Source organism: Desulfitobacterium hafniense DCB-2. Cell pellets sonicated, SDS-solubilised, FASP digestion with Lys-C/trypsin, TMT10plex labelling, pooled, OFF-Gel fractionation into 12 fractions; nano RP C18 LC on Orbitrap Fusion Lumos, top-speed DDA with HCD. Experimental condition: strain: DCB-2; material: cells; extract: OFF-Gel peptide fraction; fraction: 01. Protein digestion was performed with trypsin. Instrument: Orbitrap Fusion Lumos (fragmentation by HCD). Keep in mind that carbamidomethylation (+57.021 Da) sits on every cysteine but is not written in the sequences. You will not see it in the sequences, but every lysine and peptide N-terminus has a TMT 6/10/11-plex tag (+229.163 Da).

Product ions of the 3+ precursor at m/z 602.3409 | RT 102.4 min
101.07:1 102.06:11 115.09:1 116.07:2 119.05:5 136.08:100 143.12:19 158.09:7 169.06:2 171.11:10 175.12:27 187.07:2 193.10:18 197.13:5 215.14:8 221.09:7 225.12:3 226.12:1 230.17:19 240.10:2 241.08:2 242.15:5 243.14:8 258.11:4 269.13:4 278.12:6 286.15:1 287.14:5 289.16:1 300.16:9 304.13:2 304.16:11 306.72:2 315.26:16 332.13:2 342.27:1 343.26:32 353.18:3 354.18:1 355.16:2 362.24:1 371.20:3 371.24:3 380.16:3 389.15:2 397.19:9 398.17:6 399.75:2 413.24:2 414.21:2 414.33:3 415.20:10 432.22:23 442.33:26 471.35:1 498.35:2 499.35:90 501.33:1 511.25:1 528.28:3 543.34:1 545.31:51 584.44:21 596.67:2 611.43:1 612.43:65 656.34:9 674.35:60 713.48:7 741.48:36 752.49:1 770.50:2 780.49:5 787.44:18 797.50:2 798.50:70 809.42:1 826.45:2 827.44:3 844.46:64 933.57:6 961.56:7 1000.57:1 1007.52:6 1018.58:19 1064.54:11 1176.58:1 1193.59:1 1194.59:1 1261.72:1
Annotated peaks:
175.12,y1 +R
304.16,y2 +E
432.22,y3 +Q
545.31,y4 +I
674.35,y5 +E
787.44,y6 +L
844.46,y7 +G
1007.52,y8 +Y
1064.54,y9 +G
1193.59,y10 +E
343.26,b1 +I
442.33,b2 +V
499.35,b3 +G
612.43,b4 +L
741.48,b5 +E
798.50,b6 +G
961.56,b7 +Y
1018.58,b8 +G
158.09,y1-NH3
286.15,y2-H2O
287.14,y2-NH3
414.21,y3-H2O
415.20,y3-NH3
528.28,y4-NH3
656.34,y5-H2O
826.45,y7-H2O
827.44,y7-NH3
780.49,b6-H2O
1000.57,b8-H2O
315.26,a1
414.33,a2
471.35,a3
584.44,a4
713.48,a5
770.50,a6
933.57,a7
143.12,GL-CO internal
169.06,EG-H2O internal
171.11,GL internal
187.07,EG internal
193.10,GY-CO internal
215.14,LE-CO internal
221.09,GY internal
225.12,LE-H2O internal
240.10,QE-H2O internal
242.15,IQ internal
243.14,LE internal
258.11,QE internal
278.12,GYG internal
300.16,GLE internal
353.18,EIQ-H2O internal
371.20,EIQ internal
413.24,GLEI internal
101.07,Q immonium
102.06,E immonium
136.08,Y immonium
230.17,tag ion
1194.59,y10 isotope
Peptide call: IVGLEGYGLEIQER
Match confidence: high
Also possible: n/a
Molecular formula: C78[13C]4H134N19[15N]O25; Monoisotopic mass: 1803.9934 Da; Mass error: +4.2 ppm; Protein: Riboflavin biosynthesis protein RibBA (ribBA, B8FXB5); Neutral mass: 1804.001 Da; Order taken from the database: none